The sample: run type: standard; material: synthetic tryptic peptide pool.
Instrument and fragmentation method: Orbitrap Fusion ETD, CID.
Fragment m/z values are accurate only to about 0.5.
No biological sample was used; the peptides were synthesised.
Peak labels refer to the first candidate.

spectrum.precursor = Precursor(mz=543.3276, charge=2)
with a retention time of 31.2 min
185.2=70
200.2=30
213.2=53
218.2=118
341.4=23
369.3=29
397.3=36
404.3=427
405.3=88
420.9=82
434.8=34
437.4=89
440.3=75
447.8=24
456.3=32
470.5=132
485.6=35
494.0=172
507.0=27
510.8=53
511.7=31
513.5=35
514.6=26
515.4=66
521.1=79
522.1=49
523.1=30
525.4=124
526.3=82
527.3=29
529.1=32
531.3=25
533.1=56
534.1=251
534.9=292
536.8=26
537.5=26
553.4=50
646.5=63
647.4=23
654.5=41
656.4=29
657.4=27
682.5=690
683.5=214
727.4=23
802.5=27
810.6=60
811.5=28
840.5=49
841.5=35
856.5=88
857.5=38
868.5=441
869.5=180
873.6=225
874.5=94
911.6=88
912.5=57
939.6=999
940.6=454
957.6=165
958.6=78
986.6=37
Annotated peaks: y(2) +AK (218.2), y(3) +W (404.3), y(5) +LE (646.5), y(6) +R (802.5), y(7) +A (873.6), y(7)^2 (437.4), y(8) +L (986.6), y(8)^2 (494.0), b(2) +VL (213.2), b(4) +AR (440.3), b(5) +L (553.4), b(6) +E (682.5), b(7) +W (868.5), b(8) +A (939.6), b(8)^2 (470.5), y(2)-H2O (200.2), y(7)-NH3 (856.5), a(2) (185.2), a(5) (525.4), a(6) (654.5), a(7) (840.5), a(8) (911.6), parent-H2O^2 (534.1), y(3) M+1 (405.3), y(5) M+1 (647.4), b(6) M+1 (683.5), y(7)-NH3 M+1 (857.5), b(7) M+1 (869.5), y(7) M+1 (874.5), b(8) M+1 (940.6)
Top hit: VLARLEWAK - 0.99
Mods: none; Formula: C51H84N14O12; Calculated monoisotopic mass: 1084.6393 Da; Backbone bonds with an ion: 8 of 8; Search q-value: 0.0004; Stretches of unproven order: none